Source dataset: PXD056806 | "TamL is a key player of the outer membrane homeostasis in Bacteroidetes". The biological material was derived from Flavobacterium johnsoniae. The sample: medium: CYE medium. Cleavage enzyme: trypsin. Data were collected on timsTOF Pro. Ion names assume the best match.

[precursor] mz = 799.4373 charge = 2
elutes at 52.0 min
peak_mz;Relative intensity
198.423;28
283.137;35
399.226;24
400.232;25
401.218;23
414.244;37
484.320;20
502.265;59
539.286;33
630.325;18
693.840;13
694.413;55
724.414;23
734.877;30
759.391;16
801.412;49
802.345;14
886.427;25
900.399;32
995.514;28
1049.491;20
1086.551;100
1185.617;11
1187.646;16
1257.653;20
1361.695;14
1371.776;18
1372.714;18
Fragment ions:
y3 +EPR 401.22
y4 +T 502.27
y5 +Q 630.33
y7 +QQ 886.43
y9 +SL 1086.55
y10 +V 1185.62
b7-18 694.41
int IDAV 399.23
Suggested sequence: LIDAVSLQQQTEPR, highly likely, 90%
PTMs: none; Calculated monoisotopic mass: 1596.8471 Da; Backbone bonds with an ion: 6 of 13; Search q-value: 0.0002; Taxon: Flavobacterium johnsoniae; Stretches of unproven order: L1-A4, S6-L7, E12-R14